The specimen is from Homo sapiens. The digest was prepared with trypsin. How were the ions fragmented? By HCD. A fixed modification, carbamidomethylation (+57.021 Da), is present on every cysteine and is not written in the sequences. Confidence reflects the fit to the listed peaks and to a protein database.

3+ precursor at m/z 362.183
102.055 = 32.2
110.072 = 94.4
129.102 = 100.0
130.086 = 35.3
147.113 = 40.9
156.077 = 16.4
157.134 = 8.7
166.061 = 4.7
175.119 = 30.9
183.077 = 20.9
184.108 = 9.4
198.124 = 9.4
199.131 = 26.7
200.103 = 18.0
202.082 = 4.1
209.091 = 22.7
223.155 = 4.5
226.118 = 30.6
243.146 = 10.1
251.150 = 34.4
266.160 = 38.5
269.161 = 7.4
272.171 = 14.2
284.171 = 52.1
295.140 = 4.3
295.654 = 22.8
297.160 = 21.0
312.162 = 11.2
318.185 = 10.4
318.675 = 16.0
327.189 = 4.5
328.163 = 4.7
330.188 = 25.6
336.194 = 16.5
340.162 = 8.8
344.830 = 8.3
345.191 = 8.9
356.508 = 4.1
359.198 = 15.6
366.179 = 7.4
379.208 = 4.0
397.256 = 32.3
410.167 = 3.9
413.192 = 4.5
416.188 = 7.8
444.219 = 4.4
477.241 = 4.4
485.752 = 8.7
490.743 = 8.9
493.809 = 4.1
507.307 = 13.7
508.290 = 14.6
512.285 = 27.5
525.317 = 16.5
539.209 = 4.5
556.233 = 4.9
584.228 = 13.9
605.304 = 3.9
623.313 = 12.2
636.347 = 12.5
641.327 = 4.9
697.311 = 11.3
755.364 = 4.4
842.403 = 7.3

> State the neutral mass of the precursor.
The neutral mass is 1083.527 Da, from (m/z − 1.00728) × 3.

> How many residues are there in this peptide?
Length: 9 residues.

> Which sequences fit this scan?
1. NKSNEDLHK, 99%

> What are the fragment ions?
102.055 E immonium
110.072 H immonium
129.102 y1-H2O
130.086 y1-NH3
147.113 y1
199.131 y3++
226.118 b2-NH3
243.146 b2
266.160 y2-H2O
284.171 y2
312.162 b3-H2O
356.508 precursor-NH3+++
366.179 int DLH
397.256 y3
413.192 y7-NH3++
444.219 b4
477.241 y8-NH3++
485.752 y8++
512.285 y4
556.233 b5-NH3
623.313 y5-H2O
641.327 y5
755.364 y6
842.403 y7